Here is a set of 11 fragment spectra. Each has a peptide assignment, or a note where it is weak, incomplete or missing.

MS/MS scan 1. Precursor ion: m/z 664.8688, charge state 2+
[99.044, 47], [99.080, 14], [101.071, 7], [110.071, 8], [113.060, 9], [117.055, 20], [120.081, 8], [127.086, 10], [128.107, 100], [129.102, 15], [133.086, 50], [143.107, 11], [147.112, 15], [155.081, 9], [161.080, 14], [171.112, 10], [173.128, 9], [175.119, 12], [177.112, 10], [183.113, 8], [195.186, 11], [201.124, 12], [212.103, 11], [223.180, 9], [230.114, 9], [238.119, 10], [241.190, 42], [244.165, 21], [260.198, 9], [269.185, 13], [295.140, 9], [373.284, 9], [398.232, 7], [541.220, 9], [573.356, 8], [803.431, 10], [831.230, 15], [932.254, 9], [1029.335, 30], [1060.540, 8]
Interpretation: [Acetyl]-LLEETQAELLK, moderate, 70%
Assigned peaks: 101.071 immonium Q, 128.107 a1, 129.102 y1-H2O, 147.112 y1, 241.190 a2, 260.198 y2, 269.185 b2, 373.284 y3, 398.232 b3, 573.356 y5, 1060.540 y9

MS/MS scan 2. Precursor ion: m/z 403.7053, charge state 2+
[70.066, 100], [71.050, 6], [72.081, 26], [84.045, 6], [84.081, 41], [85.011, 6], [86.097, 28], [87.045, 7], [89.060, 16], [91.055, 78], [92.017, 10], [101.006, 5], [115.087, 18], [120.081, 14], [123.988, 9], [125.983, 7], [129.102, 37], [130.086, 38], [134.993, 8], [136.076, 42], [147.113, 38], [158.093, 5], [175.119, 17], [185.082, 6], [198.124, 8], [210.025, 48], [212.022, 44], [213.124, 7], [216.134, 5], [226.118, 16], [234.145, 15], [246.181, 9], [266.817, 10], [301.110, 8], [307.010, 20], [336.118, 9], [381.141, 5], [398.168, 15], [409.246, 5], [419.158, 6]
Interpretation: PQGDYVK, strong, 95%
Mods: none | Cleavages seen: 4 of 6 | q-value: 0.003 | Residues the ladder does not order: P1-Q2, G3-D4
Assigned peaks: 70.066 immonium P, 72.081 immonium V, 84.045 immonium Q-NH3, 84.081 immonium K-NH3, 129.102 y1-H2O, 130.086 y1-NH3, 136.076 immonium Y, 147.113 y1, 198.124 a2, 226.118 b2, 246.181 y2, 336.118 internal GDY, 381.141 b4-NH3, 398.168 b4, 409.246 y3

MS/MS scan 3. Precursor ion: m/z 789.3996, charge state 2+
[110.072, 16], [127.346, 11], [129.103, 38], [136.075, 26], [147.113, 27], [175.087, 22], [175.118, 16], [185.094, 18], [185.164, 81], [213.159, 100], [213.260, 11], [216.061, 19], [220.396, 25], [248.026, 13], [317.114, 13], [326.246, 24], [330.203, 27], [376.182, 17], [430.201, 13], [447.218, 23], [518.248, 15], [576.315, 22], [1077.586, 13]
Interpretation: IVLVAM[Oxidation]ETWAADNK as its M+1 isotope, weak, 50%; IVLVAM[Oxidation]ETWAADN[Deamidated]K, very weak, 15%; IVLVAMETW[Oxidation]AADNK as its M+1 isotope, very weak, 5%
Assigned peaks, taking the likeliest candidate: 129.103 y1-H2O, 147.113 y1, 185.164 a2, 213.159 b2, 326.246 b3, 376.182 y3, 430.201 y4-NH3, 447.218 y4, 518.248 y5

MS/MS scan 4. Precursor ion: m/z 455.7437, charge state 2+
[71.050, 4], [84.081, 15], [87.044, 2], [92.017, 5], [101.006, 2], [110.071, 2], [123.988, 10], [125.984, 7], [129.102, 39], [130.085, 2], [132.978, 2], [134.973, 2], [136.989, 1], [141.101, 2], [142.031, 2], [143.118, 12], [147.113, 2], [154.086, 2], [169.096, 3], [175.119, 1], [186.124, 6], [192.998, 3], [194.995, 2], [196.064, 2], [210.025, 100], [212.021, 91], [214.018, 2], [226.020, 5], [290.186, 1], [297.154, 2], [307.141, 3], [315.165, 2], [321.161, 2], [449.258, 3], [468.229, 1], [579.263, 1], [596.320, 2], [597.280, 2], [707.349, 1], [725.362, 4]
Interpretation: GKEFK[Methyl]C[Carbamidomethyl]K, weak, 40%
Assigned peaks: 84.081 immonium K-NH3, 129.102 y1-H2O, 130.085 y1-NH3, 147.113 y1, 169.096 b2-NH3, 186.124 b2, 297.154 b3-H2O, 307.141 y2, 315.165 b3, 449.258 y3, 596.320 y4, 707.349 y5-H2O, 725.362 y5

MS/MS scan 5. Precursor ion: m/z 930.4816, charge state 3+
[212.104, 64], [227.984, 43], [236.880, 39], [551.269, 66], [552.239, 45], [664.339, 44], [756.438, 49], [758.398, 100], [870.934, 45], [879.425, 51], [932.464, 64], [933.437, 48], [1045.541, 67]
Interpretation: unassigned

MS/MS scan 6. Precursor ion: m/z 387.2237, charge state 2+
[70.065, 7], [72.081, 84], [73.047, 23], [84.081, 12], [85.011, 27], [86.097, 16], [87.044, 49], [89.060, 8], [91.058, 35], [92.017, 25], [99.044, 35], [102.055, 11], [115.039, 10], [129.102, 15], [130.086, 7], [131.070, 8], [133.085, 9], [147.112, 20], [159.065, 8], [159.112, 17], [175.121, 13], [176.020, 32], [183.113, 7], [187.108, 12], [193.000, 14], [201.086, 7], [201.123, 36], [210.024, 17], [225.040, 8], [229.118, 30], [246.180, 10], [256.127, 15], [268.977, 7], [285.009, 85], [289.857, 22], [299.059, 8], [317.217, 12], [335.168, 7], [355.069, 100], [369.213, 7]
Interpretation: not identified

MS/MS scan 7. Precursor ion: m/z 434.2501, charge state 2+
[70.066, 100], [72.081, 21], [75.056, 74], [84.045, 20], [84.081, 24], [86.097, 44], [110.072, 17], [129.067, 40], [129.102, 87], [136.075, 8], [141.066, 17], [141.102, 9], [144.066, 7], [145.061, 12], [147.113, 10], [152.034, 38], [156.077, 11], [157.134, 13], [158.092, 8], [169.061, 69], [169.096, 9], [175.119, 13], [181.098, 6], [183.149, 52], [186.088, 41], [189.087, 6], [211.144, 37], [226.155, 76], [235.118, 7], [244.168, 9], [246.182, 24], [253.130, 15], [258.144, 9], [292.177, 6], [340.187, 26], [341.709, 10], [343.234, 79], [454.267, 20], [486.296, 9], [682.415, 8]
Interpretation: GQPLEPKV, very weak, 35%
Assigned peaks: 70.066 immonium P, 72.081 immonium V, 84.045 immonium E-H2O, 84.081 immonium K-NH3, 86.097 immonium L/I, 158.092 a2, 169.061 b2-NH3, 186.088 b2, 246.182 y2, 340.187 internal PLE, 341.709 y6 2+, 343.234 y3, 454.267 y4-H2O, 682.415 y6

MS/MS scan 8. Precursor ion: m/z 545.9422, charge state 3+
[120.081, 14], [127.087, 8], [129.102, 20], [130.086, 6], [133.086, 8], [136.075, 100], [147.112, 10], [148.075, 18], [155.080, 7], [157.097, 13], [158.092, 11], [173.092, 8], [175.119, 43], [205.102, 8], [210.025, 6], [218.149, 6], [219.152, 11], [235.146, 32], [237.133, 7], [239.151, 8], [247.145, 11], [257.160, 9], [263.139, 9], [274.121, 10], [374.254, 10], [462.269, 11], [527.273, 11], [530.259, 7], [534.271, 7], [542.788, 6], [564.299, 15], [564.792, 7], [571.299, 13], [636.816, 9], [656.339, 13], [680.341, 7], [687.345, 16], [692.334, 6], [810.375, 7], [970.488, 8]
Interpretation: VYTMGPPRE[Methyl]ELSSR, very weak, 15%; VYTMGPPREE[Methyl]LSSR, very weak, 15%
Assigned peaks, taking the likeliest candidate: 127.087 internal GP-CO, 136.075 immonium Y, 155.080 internal GP, 158.092 y1-NH3, 175.119 y1, 235.146 a2, 263.139 b2, 462.269 y4, 534.271 y9-NH3 2+, 542.788 y9 2+, 571.299 y10 2+, 636.816 y11 2+, 687.345 y12 2+, 970.488 y8-NH3

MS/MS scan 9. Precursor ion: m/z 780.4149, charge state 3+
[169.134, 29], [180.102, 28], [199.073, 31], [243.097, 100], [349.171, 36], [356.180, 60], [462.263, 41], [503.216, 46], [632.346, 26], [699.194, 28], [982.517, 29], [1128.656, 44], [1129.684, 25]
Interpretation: [Delta:H(2)C(2)]-TDLM[Oxidation]AVTLAQSLAHNVGIISDK, weak, 40%
Assigned peaks: 243.097 b2, 349.171 y3, 356.180 b3, 503.216 b4, 982.517 y9

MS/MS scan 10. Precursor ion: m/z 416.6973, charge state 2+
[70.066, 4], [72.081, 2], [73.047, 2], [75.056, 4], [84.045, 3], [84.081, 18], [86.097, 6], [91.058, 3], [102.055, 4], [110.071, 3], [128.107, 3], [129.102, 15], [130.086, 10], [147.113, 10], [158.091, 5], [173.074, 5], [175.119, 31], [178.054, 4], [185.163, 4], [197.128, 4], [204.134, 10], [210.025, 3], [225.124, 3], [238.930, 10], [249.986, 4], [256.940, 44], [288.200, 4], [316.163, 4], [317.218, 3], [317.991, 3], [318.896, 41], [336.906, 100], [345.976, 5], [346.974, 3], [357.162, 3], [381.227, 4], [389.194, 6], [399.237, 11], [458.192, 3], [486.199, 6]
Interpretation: [Delta:H(2)C(2)]-MVNDAEK, weak, 40%
Assigned peaks: 72.081 immonium V, 84.045 immonium E-H2O, 84.081 immonium K-NH3, 102.055 immonium E, 129.102 y1-H2O, 130.086 y1-NH3, 147.113 y1, 486.199 b4

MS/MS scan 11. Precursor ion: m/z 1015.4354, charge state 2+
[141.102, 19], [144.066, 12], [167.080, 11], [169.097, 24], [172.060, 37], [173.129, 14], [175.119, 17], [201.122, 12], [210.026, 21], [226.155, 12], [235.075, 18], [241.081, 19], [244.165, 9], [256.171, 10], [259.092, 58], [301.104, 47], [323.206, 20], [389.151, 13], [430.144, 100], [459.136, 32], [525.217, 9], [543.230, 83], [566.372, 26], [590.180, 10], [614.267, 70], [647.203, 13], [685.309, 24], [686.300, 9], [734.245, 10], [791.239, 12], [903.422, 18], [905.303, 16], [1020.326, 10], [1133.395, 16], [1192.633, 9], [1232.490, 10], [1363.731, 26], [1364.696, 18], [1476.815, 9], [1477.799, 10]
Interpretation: not identified

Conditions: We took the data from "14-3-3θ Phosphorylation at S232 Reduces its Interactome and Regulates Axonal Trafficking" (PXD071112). Taxon: Mus musculus. Proteolysis was carried out with trypsin. Spectra were recorded on LTQ Orbitrap Velos using HCD fragmentation.